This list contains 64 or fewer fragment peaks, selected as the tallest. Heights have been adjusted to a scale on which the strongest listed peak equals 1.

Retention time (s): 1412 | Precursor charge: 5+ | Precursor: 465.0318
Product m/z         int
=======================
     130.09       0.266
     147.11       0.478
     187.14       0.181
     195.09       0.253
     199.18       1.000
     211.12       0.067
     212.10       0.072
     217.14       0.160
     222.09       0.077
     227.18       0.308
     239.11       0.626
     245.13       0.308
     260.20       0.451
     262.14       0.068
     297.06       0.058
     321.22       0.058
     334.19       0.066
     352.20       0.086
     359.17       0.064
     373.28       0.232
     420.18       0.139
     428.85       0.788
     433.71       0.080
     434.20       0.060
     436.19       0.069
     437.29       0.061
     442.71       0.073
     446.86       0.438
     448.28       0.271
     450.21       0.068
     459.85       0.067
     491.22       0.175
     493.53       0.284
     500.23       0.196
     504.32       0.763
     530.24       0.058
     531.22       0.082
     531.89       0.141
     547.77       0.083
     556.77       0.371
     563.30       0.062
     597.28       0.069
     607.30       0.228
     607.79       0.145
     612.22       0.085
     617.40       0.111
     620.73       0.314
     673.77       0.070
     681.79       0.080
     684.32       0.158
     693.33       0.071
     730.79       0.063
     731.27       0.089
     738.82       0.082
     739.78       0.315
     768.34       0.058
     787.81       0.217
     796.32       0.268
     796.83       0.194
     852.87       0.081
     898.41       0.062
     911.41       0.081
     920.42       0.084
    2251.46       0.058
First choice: IITHPNFNGNTLDNDIMLIK + a potassium ion in place of a proton (+37.956 Da) (site open)
Conf.: 0.90
Source protein: Trypsin (P00761) | Position in protein: 78-97 | Protein's organism: Sus scrofa | Precursor neutral mass: 2320.123 Da
Assignments:
130.09	y1-17
147.11	y1
187.14	y3(2+)
199.18	a2
211.12	int TH-28
212.10	int PN
217.14	int IM-28
227.18	b2
239.11	int TH
245.13	int IM
260.20	y2
334.19	int ITH-18
352.20	int ITH
373.28	y3
433.71	y7-18(2+)
434.20	y7-17(2+)
442.71	y7(2+)
450.21	int THPN
491.22	y8-18(2+)
500.23	y8(2+)
504.32	y4
530.24	int PNFNG
547.77	y9-18(2+)
556.77	y9(2+)
607.30	y10(2+)
617.40	y5
684.32	y12-17(2+)
852.87	b15(2+)
920.42	y16-17(2+)

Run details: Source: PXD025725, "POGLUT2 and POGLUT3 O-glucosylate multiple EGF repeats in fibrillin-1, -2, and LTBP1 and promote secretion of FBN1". The sample derives from Homo sapiens. Recorded for this sample: strain: HEK293T; material: recombinant protein purified from conditioned medium; genotype: POGLUT2 and POGLUT3 double knockout; protein: FBN2 N-terminal fragment. Digestion of the proteins employed trypsin. Tandem mass spectra were obtained on Q Exactive by means of HCD fragmentation.